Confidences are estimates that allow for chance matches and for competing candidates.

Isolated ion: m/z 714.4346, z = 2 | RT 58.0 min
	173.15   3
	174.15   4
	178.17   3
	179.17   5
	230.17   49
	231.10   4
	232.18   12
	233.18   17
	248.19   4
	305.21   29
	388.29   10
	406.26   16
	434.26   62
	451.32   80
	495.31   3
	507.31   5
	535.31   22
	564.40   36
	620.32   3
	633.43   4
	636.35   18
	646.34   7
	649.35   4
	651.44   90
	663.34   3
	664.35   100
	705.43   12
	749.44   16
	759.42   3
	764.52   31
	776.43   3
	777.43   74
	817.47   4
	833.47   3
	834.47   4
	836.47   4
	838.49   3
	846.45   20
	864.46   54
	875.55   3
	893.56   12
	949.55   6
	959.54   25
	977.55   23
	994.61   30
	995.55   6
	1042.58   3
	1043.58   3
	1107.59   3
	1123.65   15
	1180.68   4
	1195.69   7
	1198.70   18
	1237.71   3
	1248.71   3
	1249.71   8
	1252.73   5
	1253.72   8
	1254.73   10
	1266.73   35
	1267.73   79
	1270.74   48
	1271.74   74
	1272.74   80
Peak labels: 664.35 (b3); 651.44 (y3); 451.32 (y1); 777.43 (b4); 434.26 (b1); 864.46 (b5); 564.40 (y2); 764.52 (y4); 994.61 (y6); 305.21 (tag ion); 959.54 (b6-H2O); 977.55 (b6); 535.31 (b2); 846.45 (b5-H2O); 636.35 (a3); 749.44 (a4); 406.26 (a1); 893.56 (y5); 705.43 (parent-H2O²⁺); 646.34 (b3-H2O); 949.55 (a6); 507.31 (a2); 231.10 (int(TE)); 836.47 (a5); 633.43 (y3-H2O); 759.42 (b4-H2O); 875.55 (y5-H2O)
Possible sequences: {"[TMTpro]-ETEISLK[TMTpro]": "80%", "[TMTpro]-ETELSLK[TMTpro]": "20%"}
Measured neutral mass: 1426.855 Da

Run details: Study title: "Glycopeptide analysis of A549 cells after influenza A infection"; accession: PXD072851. The proteins were cleaved with trypsin. Which fragmentation method? HCD.